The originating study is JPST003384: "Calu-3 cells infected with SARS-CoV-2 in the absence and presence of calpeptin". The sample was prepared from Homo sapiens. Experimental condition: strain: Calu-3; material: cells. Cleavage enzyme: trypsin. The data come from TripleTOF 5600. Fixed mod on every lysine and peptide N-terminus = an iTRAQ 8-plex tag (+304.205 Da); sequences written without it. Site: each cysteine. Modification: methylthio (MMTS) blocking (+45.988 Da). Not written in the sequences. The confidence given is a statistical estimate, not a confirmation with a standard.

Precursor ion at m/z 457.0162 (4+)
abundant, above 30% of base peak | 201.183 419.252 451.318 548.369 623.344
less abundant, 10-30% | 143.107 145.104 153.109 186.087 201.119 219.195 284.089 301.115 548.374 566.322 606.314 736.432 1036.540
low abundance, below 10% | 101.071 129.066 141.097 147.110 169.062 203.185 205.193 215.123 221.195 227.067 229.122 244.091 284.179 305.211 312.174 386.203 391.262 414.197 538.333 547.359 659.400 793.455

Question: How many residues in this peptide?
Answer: A total of 11 residues.

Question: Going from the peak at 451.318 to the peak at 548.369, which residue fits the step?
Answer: The difference is 97.051, which corresponds to proline (P), residue mass 97.053.

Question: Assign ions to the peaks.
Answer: 451.318 (y1) | 548.369 (y2) | 419.252 (b1) | 566.322 (b2) | 623.344 (b3) | 736.432 (b4) | 793.455 (b5) | 1036.540 (b7) | 659.400 (y3-NH3) | 606.314 (b3-NH3) | 391.262 (a1) | 538.333 (a2) | 186.087 (GQ internal) | 244.091 (QD internal) | 301.115 (GQD internal) | 414.197 (IGQD internal) | 101.071 (Q immonium) | 305.211 (tag ion)

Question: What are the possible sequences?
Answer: NFGIGQDIQPK
Assignment confidence: very strong, 99%

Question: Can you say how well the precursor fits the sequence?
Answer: From the calculated m/z, 457.0162, an error of +0.1 ppm follows.

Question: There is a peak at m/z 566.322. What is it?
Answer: Identity of m/z 566.322: b2 - the first 2 residues (NF), charge 1+.